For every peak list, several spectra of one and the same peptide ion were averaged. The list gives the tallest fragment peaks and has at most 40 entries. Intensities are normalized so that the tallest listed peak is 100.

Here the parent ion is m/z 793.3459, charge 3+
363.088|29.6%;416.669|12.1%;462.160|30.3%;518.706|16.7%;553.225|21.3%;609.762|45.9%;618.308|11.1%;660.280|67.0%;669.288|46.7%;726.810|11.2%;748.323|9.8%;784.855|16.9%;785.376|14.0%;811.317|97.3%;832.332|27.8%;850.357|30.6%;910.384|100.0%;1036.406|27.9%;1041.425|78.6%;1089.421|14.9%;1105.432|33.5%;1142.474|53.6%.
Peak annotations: 811.317 y7, 910.384 y8 +V, 1041.425 y9 +M, 1142.474 y10 +T, 363.088 b3 +C[Carbamidomethyl]SD, 462.160 b4 +V, 850.357 b8, 1036.406 b10 +DA, 832.332 b8-18, 1105.432 b11-18
Proposed sequence: C[Carbamidomethyl]SDVSSTIDASLTMVM[Oxidation]GDDMVK
Confidence: possible, 55%
Competing matches: C[Carbamidomethyl]SDVSSTIDASLTMVMGDDM[Oxidation]VK - unlikely, 35%
The doubt is over which residue is modified.
Source protein: Glyceraldehyde-3-phosphate dehydrogenase A, chloroplastic (GAPA, P09315); Organism: Zea mays

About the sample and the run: The origin of the sample is Zea mays. MS/MS fragmentation: CID.